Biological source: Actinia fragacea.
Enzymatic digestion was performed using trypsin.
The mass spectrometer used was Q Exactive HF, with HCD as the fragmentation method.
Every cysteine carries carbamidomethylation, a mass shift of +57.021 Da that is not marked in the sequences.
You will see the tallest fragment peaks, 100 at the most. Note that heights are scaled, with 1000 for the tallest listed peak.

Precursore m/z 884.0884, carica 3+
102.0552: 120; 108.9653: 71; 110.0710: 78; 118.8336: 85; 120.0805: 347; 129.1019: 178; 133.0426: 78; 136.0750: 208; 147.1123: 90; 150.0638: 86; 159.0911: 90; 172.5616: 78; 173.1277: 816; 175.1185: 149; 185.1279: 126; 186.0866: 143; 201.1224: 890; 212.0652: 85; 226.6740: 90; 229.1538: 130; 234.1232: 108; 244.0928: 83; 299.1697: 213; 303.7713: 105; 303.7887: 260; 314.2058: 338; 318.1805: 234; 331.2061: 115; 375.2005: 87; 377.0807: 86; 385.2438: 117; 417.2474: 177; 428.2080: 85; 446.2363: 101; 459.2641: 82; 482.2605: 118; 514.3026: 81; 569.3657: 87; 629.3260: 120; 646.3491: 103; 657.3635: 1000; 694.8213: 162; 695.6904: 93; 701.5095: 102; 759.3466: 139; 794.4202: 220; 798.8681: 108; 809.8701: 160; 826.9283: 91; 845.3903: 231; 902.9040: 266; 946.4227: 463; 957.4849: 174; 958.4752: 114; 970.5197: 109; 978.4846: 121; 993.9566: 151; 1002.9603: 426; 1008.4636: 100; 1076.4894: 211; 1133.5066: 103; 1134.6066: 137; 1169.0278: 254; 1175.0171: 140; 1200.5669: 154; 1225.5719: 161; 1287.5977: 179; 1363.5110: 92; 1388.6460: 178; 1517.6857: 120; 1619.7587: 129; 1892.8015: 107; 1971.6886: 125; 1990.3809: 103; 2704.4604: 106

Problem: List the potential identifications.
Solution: {"TVLANFLSDATETSGGEYHPTQGVR": "90%"}

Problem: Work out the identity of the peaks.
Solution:
imm. E	102.0552
imm. H	110.0710
imm. F	120.0805
imm. Y	136.0750
a2	173.1277
y1	175.1185
int. LA	185.1279
int. AN	186.0866
b2	201.1224
int. GGE	244.0928
int. LAN	299.1697
b3	314.2058
y3	331.2061
int. NFL	375.2005
b4	385.2438
int. LANF	446.2363
y4	459.2641
b5-NH3	482.2605
b6-NH3	629.3260
b6	646.3491
y6	657.3635
y13 2+	694.8213
y14 2+	759.3466
y7	794.4202
y15 2+	809.8701
y16 2+	845.3903
y17 2+	902.9040
y18 2+	946.4227
y8	957.4849
y19-H2O 2+	993.9566
y19 2+	1002.9603
y20 2+	1076.4894
y21 2+	1133.5066
y22 2+	1169.0278
y11	1200.5669
y23 2+	1225.5719
y12	1287.5977
y13	1388.6460
y14	1517.6857

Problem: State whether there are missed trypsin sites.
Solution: None.